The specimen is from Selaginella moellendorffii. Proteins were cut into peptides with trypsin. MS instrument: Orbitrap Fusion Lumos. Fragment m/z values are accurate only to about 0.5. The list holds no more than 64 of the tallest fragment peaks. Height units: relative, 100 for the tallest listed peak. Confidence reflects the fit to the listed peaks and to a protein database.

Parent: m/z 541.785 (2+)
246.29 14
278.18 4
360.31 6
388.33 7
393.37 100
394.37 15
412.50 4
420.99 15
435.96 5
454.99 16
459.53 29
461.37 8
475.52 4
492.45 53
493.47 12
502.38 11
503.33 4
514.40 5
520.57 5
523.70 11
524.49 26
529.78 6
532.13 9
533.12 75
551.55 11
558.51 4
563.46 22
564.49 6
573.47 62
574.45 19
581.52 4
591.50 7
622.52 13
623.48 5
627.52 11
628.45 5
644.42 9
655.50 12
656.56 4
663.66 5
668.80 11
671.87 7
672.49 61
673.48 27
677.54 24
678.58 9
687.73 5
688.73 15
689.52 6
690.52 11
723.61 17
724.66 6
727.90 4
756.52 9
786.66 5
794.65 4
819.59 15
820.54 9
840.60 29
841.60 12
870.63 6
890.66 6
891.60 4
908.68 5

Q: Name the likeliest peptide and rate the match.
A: ELYNAVFAR
Confidence: high, 99%
Other candidates: none

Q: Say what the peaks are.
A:
246.29 y2 +AR
393.37 y3 +F
492.45 y4 +V
563.46 y5 +A
677.54 y6 +N
840.60 y7 +Y
420.99 y7(2+)
591.50 b5
690.52 b6 +V
908.68 b8 +FA
388.33 b3-H2O
502.38 b4-H2O
573.47 b5-H2O
672.49 b6-H2O
819.59 b7-H2O
890.66 b8-H2O
533.12 prec-H2O(2+)
394.37 y3 iso1
493.47 y4 iso1
564.49 y5 iso1
574.45 b5-H2O iso1
678.58 y6 iso1
841.60 y7 iso1

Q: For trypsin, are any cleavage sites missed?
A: No.

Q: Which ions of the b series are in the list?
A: b5, b6 and b8.